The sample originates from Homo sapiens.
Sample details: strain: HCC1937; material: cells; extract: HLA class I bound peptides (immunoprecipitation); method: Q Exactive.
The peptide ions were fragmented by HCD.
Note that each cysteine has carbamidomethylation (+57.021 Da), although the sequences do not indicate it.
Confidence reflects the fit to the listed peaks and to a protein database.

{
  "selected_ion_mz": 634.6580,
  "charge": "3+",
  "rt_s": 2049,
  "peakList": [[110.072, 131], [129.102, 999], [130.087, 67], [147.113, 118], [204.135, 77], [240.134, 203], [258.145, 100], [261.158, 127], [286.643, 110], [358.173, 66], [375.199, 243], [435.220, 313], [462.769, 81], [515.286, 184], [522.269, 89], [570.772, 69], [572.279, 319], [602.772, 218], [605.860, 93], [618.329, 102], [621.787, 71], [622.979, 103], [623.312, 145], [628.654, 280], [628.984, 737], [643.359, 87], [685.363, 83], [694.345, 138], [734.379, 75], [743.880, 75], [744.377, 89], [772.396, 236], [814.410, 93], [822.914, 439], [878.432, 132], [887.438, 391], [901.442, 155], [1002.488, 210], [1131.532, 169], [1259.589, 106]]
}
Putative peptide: KESAVKQETESLHGSSGK [99%]
Elemental formula: C78H132N24O31 | Error: +1.6 ppm | Protein match: Exocyst complex component 1 (EXOC1, Q9NV70) | Residues: 449-466 | Organism: Homo sapiens | Observed mass: 1900.952 Da | Order taken from the database: S3-A4, G14-S16
Ion assignments: imm H at 110.07, y1-H2O at 129.10, y1-NH3 at 130.09, y1 at 147.11, y2 at 204.14, b2-H2O at 240.13, b2 at 258.15, y6²⁺ at 286.64, y5 at 435.22, b5 at 515.29, y6 at 572.28, y12-NH3²⁺ at 621.79, prec-H2O³⁺ at 628.65, prec-NH3³⁺ at 628.98, y7 at 685.36, y13²⁺ at 694.35, b13²⁺ at 734.38, y14²⁺ at 743.88, y14²⁺ 13C at 744.38, y8 at 772.40, y16²⁺ at 822.91, b17²⁺ at 878.43, y17²⁺ at 887.44, y9 at 901.44, y10 at 1002.49, y11 at 1131.53, y12 at 1259.59